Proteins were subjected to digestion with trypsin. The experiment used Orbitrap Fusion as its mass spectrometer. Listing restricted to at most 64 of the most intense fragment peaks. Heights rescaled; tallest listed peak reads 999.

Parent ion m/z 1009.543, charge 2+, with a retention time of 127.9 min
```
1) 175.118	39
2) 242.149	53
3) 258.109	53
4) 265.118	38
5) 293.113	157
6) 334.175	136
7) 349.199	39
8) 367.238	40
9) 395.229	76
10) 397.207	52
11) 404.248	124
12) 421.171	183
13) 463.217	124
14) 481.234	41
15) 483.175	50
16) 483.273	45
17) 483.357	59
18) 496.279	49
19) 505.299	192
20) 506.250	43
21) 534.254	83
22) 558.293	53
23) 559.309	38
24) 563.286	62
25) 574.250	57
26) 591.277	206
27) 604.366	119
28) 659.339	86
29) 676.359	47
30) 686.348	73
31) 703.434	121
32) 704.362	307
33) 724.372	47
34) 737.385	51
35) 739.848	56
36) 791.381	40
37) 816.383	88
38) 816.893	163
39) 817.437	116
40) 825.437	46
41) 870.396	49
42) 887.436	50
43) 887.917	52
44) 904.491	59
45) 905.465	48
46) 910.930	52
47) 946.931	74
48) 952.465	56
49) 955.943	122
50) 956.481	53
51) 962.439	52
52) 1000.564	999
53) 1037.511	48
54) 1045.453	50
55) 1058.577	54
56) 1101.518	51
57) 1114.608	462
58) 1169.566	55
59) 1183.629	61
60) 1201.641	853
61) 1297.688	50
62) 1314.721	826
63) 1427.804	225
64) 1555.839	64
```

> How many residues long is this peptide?
Residue count: 19.

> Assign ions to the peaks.
y4 404.248
y5 +T 505.299
y6 +V 604.366
y7 +V 703.434
y10 +PAE 1000.564
y11 +N 1114.608
y12 +S 1201.641
y13 +L 1314.721
y14 +I 1427.804
b3 +GIY 334.175
b4 +E 463.217
b5 +Q 591.277
b6 +I 704.362
b7 +L 817.437
y12-H2O 1183.629
y13-NH3 1297.688
b5-NH3 574.250
b6-H2O 686.348
int QI 242.149
int EQ 258.109
int YE-CO 265.118
int YE 293.113
int PAEV 397.207
int YEQ 421.171
int PAEVV 496.279
int IYEQ 534.254

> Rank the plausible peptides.
GIYEQILSNPAEVVTGTVK, 0.99